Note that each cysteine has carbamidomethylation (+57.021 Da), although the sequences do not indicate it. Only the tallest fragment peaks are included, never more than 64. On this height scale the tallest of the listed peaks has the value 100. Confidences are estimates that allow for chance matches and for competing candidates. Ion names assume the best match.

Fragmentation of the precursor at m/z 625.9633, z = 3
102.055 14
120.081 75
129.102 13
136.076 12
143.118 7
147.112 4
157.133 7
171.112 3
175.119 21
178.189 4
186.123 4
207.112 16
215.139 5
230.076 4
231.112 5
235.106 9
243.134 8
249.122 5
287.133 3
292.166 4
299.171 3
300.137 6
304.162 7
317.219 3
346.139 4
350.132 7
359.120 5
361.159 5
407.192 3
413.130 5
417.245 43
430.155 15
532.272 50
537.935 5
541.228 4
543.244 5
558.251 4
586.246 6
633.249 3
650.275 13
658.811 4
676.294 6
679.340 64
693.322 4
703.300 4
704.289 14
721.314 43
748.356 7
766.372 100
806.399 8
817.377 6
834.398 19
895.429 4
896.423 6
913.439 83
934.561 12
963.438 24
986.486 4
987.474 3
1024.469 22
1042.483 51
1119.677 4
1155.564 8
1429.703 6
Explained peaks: {"y1 +R": 175.119, "y2 +E": 304.162, "y3 +L": 417.245, "y4 +D": 532.272, "y5 +F": 679.340, "y6 +S": 766.372, "y7 +F": 913.439, "y8 +E": 1042.483, "y9 +I": 1155.564, "b2 +YK": 292.166, "b3 +D": 407.192, "b5 +NE": 650.275, "b6 +A": 721.314, "b6++": 361.159, "b7 +I": 834.398, "b8 +E": 963.438, "y2-NH3": 287.133, "y6-H2O": 748.356, "y7-H2O": 895.429, "y8-H2O": 1024.469, "b5-NH3": 633.249, "b6-H2O": 703.300, "b6-NH3": 704.289, "b7-NH3": 817.377, "a6": 693.322, "a7": 806.399, "internal FS-CO": 207.112, "internal IE-CO": 215.139, "internal DN": 230.076, "internal FS": 235.106, "internal IE": 243.134, "internal SFD": 350.132, "internal DNE": 359.120, "internal DNEA": 430.155, "Imm-E": 102.055, "Imm-F": 120.081, "Imm-Y": 136.076}
Best candidate: YKDNEAIEFSFDLER
Est. probability: 0.98
Precursor error: -0.3 ppm
Explained intensity: 85%
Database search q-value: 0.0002
Neutral mass: 1874.868 Da

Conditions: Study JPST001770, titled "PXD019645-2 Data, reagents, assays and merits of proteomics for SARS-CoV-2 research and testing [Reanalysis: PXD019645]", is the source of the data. The digest was prepared with trypsin. Spectrometer: Orbitrap Fusion Lumos.